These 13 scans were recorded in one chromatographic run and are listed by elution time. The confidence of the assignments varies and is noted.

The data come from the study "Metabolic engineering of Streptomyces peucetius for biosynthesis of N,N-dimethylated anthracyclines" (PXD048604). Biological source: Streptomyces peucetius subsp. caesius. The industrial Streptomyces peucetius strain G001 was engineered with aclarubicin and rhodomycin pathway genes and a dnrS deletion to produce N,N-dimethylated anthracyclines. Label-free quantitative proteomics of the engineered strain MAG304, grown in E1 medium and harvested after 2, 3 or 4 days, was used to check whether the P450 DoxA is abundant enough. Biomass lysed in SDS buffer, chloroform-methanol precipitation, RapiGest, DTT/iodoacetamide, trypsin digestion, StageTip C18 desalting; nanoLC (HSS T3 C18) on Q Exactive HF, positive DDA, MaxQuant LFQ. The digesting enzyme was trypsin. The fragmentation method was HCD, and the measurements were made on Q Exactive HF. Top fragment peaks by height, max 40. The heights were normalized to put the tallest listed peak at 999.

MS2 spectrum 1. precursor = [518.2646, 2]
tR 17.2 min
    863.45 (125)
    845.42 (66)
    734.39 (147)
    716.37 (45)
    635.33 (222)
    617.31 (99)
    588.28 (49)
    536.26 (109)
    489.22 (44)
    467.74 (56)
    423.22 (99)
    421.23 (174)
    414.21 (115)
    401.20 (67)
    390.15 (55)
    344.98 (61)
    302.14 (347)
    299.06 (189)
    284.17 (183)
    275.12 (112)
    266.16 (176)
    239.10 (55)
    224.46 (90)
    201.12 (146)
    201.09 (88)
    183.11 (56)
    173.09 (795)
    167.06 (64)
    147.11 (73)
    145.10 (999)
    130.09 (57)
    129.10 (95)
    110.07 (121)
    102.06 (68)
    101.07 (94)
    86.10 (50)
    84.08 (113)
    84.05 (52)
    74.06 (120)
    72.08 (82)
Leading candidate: TAEVVDHHK
Confidence: confident
Fragment ions: 145.10 -> a2+ | 173.09 -> b2+ | 302.14 -> b3+ | 635.33 -> y5+ | 284.17 -> y2+ | 266.16 -> y2-H2O+ | 421.23 -> y3+ | 734.39 -> y6+ | 863.45 -> y7+ | 110.07 -> Imm-H | 74.06 -> a1+ | 84.08 -> Imm-K-NH3 | 275.12 -> HH internal | 536.26 -> y4+ | 617.31 -> y5-H2O+ | 423.22 -> y7-H2O++ | 129.10 -> y1-H2O+ | 201.09 -> AE internal | 72.08 -> Imm-V | 147.11 -> y1+ | 102.06 -> Imm-E | 401.20 -> b4+ | 845.42 -> y7-H2O+ | 130.09 -> y1-NH3+ | 467.74 -> y8++ | 390.15 -> DHH internal | 84.05 -> Imm-E-H2O | 489.22 -> VDHH internal

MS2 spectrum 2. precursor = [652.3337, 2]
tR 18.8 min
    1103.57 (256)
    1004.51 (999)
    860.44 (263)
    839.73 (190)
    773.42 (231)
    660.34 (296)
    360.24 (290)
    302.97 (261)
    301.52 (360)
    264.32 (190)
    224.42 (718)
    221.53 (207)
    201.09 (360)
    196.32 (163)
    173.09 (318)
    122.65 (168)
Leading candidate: EAVGSSLQGDRK(+57.02)
Confidence: unlikely
Fragment ions: 1004.51 -> y9+ | 201.09 -> b2+ | 173.09 -> a2+ | 660.34 -> y5+ | 360.24 -> y2+ | 860.44 -> y7+ | 1103.57 -> y10+ | 773.42 -> y6+

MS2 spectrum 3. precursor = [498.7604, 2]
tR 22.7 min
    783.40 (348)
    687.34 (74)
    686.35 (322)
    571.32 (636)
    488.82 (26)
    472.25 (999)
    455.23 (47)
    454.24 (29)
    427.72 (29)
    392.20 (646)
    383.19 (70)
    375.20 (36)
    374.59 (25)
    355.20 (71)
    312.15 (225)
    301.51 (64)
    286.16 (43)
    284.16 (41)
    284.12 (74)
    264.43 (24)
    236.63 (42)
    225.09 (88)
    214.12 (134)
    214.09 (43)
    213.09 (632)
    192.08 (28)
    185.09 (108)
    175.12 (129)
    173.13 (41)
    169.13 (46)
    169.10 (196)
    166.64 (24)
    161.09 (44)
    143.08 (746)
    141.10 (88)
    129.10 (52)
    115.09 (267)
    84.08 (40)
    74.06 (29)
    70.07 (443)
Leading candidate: AAAPDVPAER
Confidence: confident
Fragment ions: 472.25 -> y4+ | 143.08 -> b2+ | 392.20 -> y7++ | 571.32 -> y5+ | 213.09 -> PD internal | 70.07 -> Imm-P | 783.40 -> y7+ | 686.35 -> y6+ | 115.09 -> a2+ | 312.15 -> PDV internal | 169.10 -> AP internal | 214.12 -> b3+ | 175.12 -> y1+ | 185.09 -> PD-CO internal | 141.10 -> AP-CO internal | 284.12 -> APD internal | 383.19 -> APDV internal | 455.23 -> y4-NH3+ | 286.16 -> y5++ | 375.20 -> y3+ | 427.72 -> y8++ | 454.24 -> y4-H2O+

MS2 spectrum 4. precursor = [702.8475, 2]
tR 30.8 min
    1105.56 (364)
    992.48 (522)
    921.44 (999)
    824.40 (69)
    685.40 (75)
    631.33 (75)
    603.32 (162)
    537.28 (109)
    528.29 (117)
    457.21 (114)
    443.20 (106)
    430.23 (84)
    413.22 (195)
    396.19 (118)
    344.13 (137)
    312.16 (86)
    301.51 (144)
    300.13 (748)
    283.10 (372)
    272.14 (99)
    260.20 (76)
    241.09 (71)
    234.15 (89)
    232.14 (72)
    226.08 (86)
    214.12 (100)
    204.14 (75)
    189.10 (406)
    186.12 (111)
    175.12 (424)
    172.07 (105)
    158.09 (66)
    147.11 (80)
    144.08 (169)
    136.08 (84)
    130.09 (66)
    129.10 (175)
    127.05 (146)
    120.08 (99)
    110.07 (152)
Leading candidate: (+57.02)-NQIAPGTEGGFTR
Confidence: likely
Fragment ions: 921.44 -> y9+ | 300.13 -> b2+ | 992.48 -> y10+ | 175.12 -> y1+ | 283.10 -> b2-NH3+ | 1105.56 -> y11+ | 413.22 -> b3+ | 144.08 -> a1+ | 396.19 -> b3-NH3+ | 537.28 -> y5+ | 172.07 -> b1+ | 120.08 -> Imm-F | 272.14 -> a2+ | 824.40 -> y8+ | 158.09 -> y1-NH3+

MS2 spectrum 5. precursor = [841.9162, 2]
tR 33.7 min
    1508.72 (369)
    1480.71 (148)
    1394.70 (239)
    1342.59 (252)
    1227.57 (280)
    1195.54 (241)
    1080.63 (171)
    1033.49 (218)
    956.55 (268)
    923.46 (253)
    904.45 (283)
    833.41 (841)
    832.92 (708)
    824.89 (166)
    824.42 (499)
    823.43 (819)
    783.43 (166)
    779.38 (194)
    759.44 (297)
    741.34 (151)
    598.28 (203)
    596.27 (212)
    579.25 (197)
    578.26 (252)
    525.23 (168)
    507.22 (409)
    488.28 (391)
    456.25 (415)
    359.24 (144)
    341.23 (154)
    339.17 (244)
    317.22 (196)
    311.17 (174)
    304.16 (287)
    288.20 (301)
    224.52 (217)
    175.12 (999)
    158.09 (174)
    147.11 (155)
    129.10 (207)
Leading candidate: no reliable match

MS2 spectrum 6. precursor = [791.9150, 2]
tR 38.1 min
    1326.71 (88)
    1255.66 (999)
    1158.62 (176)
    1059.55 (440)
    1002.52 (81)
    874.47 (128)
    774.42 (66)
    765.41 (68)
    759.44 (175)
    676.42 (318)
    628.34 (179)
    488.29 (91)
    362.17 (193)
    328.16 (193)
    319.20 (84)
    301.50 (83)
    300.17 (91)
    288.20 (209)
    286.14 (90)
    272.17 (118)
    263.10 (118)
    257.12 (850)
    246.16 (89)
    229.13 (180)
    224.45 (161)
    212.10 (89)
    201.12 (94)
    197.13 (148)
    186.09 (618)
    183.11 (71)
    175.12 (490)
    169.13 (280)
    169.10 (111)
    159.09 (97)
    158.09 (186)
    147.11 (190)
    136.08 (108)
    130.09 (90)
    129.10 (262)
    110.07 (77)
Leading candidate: (+57.02)-AGAAPVGQDTGLAEIR
Confidence: likely
Fragment ions: 1255.66 -> y12+ | 257.12 -> b3+ | 186.09 -> b2+ | 175.12 -> y1+ | 1059.55 -> y10+ | 169.13 -> PV-CO internal | 288.20 -> y2+ | 328.16 -> b4+ | 158.09 -> a2+ | 229.13 -> a3+ | 628.34 -> y12++ | 1158.62 -> y11+ | 759.44 -> y7+ | 197.13 -> PV internal | 874.47 -> y8+ | 169.10 -> AP internal | 300.17 -> a4+ | 488.29 -> y4+ | 1326.71 -> y13+ | 1002.52 -> y9+

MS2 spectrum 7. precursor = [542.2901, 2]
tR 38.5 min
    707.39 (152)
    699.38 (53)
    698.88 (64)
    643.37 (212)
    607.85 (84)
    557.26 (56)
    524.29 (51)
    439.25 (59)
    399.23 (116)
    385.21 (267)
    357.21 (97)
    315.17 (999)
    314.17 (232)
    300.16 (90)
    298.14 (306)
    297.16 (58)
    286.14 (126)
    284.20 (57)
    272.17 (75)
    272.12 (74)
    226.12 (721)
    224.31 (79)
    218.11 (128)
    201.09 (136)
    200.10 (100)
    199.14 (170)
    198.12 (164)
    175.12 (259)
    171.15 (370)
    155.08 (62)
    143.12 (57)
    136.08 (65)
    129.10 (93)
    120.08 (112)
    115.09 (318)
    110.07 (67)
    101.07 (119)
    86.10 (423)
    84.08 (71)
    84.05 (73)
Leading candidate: VVDAIN(+0.98)GVPQA
Confidence: probable
Fragment ions: 315.17 -> y3+ | 226.12 -> PQ internal | 86.10 -> Imm-L/I | 171.15 -> a2+ | 298.14 -> y3-NH3+ | 385.21 -> b4+ | 314.17 -> b3+ | 199.14 -> b2+ | 198.12 -> PQ-CO internal | 201.09 -> y2-NH3+ | 218.11 -> y2+ | 286.14 -> VDA internal | 101.07 -> Imm-Q | 399.23 -> VDAI internal | 200.10 -> y2-H2O+ | 357.21 -> a4+ | 300.16 -> DAI internal | 272.12 -> N(+0.98)GV internal | 84.05 -> Imm-Q-NH3 | 297.16 -> y3-H2O+

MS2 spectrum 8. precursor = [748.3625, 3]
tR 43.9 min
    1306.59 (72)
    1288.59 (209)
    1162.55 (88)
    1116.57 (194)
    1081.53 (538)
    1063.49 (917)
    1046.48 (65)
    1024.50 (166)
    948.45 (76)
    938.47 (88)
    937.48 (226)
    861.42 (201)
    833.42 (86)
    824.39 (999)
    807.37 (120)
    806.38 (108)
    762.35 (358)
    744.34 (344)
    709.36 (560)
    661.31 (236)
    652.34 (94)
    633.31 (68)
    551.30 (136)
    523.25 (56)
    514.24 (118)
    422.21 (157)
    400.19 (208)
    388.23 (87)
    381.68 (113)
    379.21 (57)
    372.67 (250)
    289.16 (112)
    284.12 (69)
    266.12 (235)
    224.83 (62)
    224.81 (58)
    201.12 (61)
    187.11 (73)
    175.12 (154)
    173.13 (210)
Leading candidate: RGADGGFTVSDVGSLN(+0.98)GTYVNR
Confidence: confident
Fragment ions: 824.39 -> y7+ | 1063.49 -> b11+ | 709.36 -> y6+ | 1081.53 -> y10+ | 762.35 -> b8+ | 744.34 -> b8-H2O+ | 372.67 -> b8-H2O++ | 661.31 -> b7+ | 937.48 -> y8+ | 173.13 -> TV-CO internal | 1288.59 -> b14-H2O+ | 400.19 -> b4+ | 861.42 -> b9+ | 1024.50 -> y9+ | 422.21 -> b9-H2O++ | 175.12 -> y1+ | 551.30 -> y4+ | 807.37 -> y7-NH3+ | 514.24 -> b6+ | 381.68 -> b8++ | 289.16 -> y2+ | 806.38 -> y7-H2O+ | 652.34 -> y5+ | 1162.55 -> b12+ | 388.23 -> y3+ | 833.42 -> a9+ | 948.45 -> b10+ | 187.11 -> VS internal | 1306.59 -> b14+ | 633.31 -> a7+ | 201.12 -> TV internal

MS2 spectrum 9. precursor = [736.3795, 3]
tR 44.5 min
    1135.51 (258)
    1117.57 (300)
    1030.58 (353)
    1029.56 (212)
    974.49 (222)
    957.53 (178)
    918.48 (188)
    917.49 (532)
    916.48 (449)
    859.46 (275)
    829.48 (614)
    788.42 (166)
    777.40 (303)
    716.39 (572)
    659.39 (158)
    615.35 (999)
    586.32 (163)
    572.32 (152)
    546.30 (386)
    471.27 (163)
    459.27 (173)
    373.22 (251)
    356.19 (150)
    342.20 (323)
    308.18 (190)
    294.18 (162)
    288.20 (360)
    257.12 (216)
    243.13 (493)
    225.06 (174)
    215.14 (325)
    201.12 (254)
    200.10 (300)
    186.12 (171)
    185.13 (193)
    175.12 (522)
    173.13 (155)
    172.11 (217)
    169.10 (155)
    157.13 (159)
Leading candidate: SAMTVTKN(+0.98)GEDLQLTPTELR isolated at M+2
Confidence: probable
Fragment ions: 615.35 -> y5+ | 829.48 -> y7+ | 716.39 -> y6+ | 175.12 -> y1+ | 288.20 -> y2+ | 1135.51 -> b11+ | 308.18 -> y5++ | 957.53 -> y8+

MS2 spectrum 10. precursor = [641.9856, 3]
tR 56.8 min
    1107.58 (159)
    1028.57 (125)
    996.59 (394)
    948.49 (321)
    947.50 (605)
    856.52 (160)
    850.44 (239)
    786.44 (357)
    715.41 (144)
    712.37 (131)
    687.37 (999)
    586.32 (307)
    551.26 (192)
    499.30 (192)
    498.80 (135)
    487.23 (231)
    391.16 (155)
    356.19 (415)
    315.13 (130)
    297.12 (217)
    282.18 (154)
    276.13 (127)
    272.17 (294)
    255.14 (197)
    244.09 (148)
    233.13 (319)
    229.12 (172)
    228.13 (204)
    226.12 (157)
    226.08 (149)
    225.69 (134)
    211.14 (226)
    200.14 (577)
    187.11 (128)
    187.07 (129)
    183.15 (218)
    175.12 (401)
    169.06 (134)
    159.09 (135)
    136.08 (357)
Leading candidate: NIQMVFQDPYTSLNPR isolated at M+1
Confidence: probable
Close rivals: NIQMVFQ(+0.98)DPYTSLNPR, unlikely
Either deamidation, or the instrument picked a heavier isotope.
Fragment ions for the first candidate: 687.37 -> y6+ | 947.50 -> y8+ | 200.14 -> a2+ | 356.19 -> b3+ | 175.12 -> y1+ | 136.08 -> Imm-Y | 586.32 -> y5+ | 272.17 -> y2+ | 850.44 -> y7+ | 487.23 -> b4+ | 228.13 -> b2+ | 255.14 -> y2-NH3+ | 499.30 -> y4+ | 391.16 -> FQD internal | 244.09 -> QD internal | 276.13 -> FQ internal

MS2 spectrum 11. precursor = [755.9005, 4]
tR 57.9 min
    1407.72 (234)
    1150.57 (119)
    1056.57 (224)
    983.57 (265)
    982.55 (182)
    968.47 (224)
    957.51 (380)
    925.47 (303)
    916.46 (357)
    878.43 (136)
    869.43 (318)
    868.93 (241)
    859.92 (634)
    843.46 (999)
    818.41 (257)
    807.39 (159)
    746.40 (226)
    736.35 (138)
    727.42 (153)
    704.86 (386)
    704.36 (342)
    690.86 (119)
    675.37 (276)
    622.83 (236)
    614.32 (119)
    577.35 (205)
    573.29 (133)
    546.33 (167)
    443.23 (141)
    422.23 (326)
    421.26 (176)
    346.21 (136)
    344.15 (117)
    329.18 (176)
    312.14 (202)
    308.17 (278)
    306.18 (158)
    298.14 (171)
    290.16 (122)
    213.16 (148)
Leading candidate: HGIIGVGSVDATHYPMTLIVNPAETVQAK isolated at M+2
Confidence: confident
Fragment ions: 843.46 -> y8+ | 859.92 -> b17-H2O++ | 704.86 -> b14++ M+1 | 957.51 -> y9+ | 916.46 -> b18-H2O++ | 704.36 -> b14++ | 422.23 -> y8++ | 869.43 -> b17++ M+1 | 925.47 -> b18++ | 308.17 -> b3+ | 675.37 -> y6+ | 818.41 -> b16++ | 868.93 -> b17++ | 622.83 -> b13++ | 1407.72 -> b14+ | 746.40 -> y7+ | 1056.57 -> y10+ | 577.35 -> b6+ | 421.26 -> b4+ | 329.18 -> y3-NH3+ | 298.14 -> PAE internal | 546.33 -> y5+ | 213.16 -> IV internal | 443.23 -> PMTL internal | 346.21 -> y3+ | 290.16 -> b3-H2O+

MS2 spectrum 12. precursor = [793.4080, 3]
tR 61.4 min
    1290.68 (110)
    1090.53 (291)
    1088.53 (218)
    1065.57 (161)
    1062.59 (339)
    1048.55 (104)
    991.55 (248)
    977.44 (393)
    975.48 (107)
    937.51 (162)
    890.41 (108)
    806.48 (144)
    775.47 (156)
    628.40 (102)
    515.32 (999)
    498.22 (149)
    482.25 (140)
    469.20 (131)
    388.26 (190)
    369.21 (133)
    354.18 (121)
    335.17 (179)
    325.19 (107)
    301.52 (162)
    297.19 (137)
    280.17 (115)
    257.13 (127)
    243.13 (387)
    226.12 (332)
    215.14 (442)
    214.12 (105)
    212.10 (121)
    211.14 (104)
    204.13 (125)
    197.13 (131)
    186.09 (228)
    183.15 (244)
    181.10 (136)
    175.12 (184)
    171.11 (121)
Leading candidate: IELDGK(+57.02)NFNPQQMSAFILQK
Confidence: unlikely
Close rivals: IELD(+57.02)GKNFNPQQMSAFILQK, unlikely
Same sequence; the site is what is uncertain.
Fragment ions for the first candidate: 215.14 -> a2+ | 243.13 -> b2+ | 1088.53 -> b9+ | 388.26 -> y3+ | 937.51 -> y8+ | 1065.57 -> y9+ | 806.48 -> y7+ | 354.18 -> PQQ internal | 1290.68 -> y11+ | 1048.55 -> y9-NH3+

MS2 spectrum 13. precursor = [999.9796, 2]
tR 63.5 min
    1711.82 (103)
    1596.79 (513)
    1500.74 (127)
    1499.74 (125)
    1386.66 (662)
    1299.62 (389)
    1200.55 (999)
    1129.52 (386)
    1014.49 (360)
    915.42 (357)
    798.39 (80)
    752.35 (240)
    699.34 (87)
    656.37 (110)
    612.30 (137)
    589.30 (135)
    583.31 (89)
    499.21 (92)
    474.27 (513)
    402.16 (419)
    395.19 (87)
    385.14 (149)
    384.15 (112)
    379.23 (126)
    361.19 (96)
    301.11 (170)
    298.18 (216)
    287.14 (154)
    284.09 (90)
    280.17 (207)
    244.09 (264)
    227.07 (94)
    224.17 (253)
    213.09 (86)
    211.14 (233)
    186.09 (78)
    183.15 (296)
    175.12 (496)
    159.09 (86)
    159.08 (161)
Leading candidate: TGQDPLSVADVYYDLADR isolated at M+1
Confidence: confident
Fragment ions: 1200.55 -> y10+ | 1386.66 -> y12+ | 474.27 -> y4+ | 1596.79 -> y14+ | 175.12 -> y1+ | 402.16 -> b4+ | 1299.62 -> y11+ | 1129.52 -> y9+ | 1014.49 -> y8+ | 915.42 -> y7+ | 183.15 -> PL-CO internal | 244.09 -> QD internal | 211.14 -> PL internal | 298.18 -> PLS internal | 280.17 -> PLS-H2O internal | 301.11 -> GQD internal | 159.08 -> b2+ | 287.14 -> b3+ | 385.14 -> b4-NH3+ | 612.30 -> b6+ | 589.30 -> y5+ | 1500.74 -> y13+ M+1 | 1499.74 -> y13+ | 384.15 -> b4-H2O+ | 1711.82 -> y15+ | 361.19 -> y3+ | 499.21 -> b5+ | 583.31 -> PLSVAD internal | 213.09 -> DP internal | 798.39 -> b8+ | 186.09 -> GQ internal